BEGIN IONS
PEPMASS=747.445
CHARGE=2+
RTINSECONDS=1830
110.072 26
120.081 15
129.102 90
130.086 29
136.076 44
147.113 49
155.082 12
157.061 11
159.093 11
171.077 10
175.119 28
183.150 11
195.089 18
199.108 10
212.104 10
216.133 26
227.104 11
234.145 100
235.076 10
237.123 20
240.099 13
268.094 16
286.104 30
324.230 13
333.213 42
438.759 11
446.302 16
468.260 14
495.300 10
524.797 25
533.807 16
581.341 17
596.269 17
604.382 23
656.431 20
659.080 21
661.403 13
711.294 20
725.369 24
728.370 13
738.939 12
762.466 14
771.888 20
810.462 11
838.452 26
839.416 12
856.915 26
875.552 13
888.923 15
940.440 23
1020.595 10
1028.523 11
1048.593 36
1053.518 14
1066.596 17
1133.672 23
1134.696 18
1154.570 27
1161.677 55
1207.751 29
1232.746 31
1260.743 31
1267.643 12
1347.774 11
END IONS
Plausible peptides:
1. ATNPANRIPLLVSK (0.99)
Formula: C66H116N20O19 | Backbone bonds with an ion: 9 of 13 | Order not shown by the fragments: A1-T2, P4-R7
Fragment ions:
| m/z | ion |
|---|---|
| 234.145 | y2 |
| 129.102 | y1-H2O |
| 1161.677 | b11 |
| 147.113 | y1 |
| 333.213 | y3 |
| 1048.593 | b10 |
| 1260.743 | b12 |
| 1232.746 | a12 |
| 1207.751 | y11 |
| 130.086 | y1-NH3 |
| 838.452 | b8 |
| 216.133 | y2-H2O |
| 524.797 | b10²⁺ |
| 725.369 | b7 |
| 604.382 | y11²⁺ |
| 1133.672 | a11 |
| 656.431 | y6 |
| 581.341 | b11²⁺ |
| 446.302 | y4 |
| 468.260 | b9²⁺ |
| 661.403 | y12²⁺ |
| 324.230 | IPL internal |
| 155.082 | b2-H2O |
| 738.939 | p-NH3²⁺ |
| 1347.774 | b13 |
| 810.462 | a8 |
| 1020.595 | a10 |
| 212.104 | NP internal |

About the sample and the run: The sample was digested using trypsin. Which instrument and fragmentation? Q Exactive HF and HCD.